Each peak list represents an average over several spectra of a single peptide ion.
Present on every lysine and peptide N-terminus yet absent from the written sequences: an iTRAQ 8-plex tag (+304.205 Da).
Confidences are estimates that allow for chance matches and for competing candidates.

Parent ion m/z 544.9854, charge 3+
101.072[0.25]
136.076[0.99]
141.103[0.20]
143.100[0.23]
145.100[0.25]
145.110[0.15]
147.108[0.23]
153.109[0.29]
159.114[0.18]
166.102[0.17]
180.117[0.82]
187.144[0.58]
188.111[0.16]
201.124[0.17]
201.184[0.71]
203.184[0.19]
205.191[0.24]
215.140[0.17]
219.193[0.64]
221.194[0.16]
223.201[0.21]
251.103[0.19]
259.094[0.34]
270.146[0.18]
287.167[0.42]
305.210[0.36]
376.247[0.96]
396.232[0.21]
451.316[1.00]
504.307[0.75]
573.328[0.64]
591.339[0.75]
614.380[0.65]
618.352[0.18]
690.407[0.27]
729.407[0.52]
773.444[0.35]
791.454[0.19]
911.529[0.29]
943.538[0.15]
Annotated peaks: y1+ (451.316); y2+ (614.380); y3+ (729.407); y5+ (943.538); b1+ (376.247); b2+ (504.307); b3+ (591.339); b4+ (690.407); b5+ (791.454); b3-H2O+ (573.328); b5-H2O+ (773.444); int. TL-CO (187.144); int. VT (201.124); int. TL (215.140); immonium Q (101.072); immonium Y (136.076); cleaved tag (305.210)
Sequences that fit:
- AQSVTLDYK: very strong, 99%
PTMs: only the fixed ones | Theoretical neutral mass: 1631.9344 Da | Protein: Elongation factor 4 (lepA, P60785) | Location: 56-64

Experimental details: The sample was sourced from Escherichia coli. Fragmentation by HCD.